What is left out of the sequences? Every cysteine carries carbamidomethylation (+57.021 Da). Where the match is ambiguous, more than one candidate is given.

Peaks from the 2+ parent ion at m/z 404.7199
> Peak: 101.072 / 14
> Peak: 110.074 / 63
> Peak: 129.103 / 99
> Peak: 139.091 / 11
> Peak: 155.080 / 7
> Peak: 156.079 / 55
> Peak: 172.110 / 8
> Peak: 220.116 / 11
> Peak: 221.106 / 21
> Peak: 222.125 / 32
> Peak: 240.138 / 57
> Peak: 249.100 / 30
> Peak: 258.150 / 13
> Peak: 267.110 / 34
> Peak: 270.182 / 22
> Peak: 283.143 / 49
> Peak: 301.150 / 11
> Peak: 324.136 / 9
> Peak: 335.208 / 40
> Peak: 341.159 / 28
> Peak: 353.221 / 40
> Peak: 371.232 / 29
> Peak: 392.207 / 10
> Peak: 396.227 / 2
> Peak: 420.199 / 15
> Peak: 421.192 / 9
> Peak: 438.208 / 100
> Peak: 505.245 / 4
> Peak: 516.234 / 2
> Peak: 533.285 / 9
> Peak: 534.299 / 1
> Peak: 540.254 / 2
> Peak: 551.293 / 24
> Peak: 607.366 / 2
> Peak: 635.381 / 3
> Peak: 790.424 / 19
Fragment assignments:
- 156.079: y1
- 341.159: y3
- 438.208: y4
- 551.293: y5
- 258.150: b2
- 371.232: b3
- 267.110: y2-17
- 324.136: y3-17
- 420.199: y4-18
- 421.192: y4-17
- 240.138: b2-18
- 353.221: b3-18
- 283.143: PGQ internal
- 396.227: LPGQ internal
- 101.072: Imm-Q
- 110.074: Imm-H
Peptide: EKLPGQH
Conf.: 95%
Precursor mass error: +1.7 ppm
Measured neutral mass: 807.425 Da

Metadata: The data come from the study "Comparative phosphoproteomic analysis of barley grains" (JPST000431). Sample details: organism: Hordeum vulgare; material: seed embryo; extract: phosphopeptide enrichment (HAMMOC). The digest was prepared with trypsin. What were the spectra measured on? TripleTOF 5600.